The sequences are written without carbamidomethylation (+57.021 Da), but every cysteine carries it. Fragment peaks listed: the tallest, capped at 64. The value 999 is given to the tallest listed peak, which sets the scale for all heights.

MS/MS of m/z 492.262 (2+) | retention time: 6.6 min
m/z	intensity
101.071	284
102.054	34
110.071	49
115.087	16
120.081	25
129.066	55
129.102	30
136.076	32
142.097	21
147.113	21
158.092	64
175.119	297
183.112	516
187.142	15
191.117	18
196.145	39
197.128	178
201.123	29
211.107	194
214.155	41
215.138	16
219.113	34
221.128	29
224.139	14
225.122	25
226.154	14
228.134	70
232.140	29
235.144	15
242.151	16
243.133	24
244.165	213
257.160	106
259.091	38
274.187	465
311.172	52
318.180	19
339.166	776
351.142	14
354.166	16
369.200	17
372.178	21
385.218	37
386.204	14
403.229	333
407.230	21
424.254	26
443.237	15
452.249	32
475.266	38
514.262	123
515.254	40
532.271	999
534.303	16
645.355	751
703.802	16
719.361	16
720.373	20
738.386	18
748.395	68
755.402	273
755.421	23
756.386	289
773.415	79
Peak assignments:
- y4, 532.271
- b4, 339.166
- y5, 645.355
- a2, 183.112
- y7-NH3, 756.386
- immonium Q, 101.071
- y7-H2O, 755.402
- b2, 211.107
- y4-H2O, 514.262
- y7, 773.415
- internal-VAG, 228.134
- internal-AG, 129.066
- a4, 311.172
- internal-LQ-CO, 214.155
- immonium E, 102.054
- b5, 452.249
- y1-H2O, 129.102
- a5, 424.254
- y1, 147.113
- internal-LQ, 242.151
- y3-H2O, 386.204
Ranking: {"[Gln->pyro-Glu]-QVAGLQQEK": "fair, 75%"}

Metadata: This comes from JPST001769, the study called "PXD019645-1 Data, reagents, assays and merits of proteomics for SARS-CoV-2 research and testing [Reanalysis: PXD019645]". Enzyme used for proteolysis: trypsin. Acquisition instrument: Orbitrap Fusion Lumos.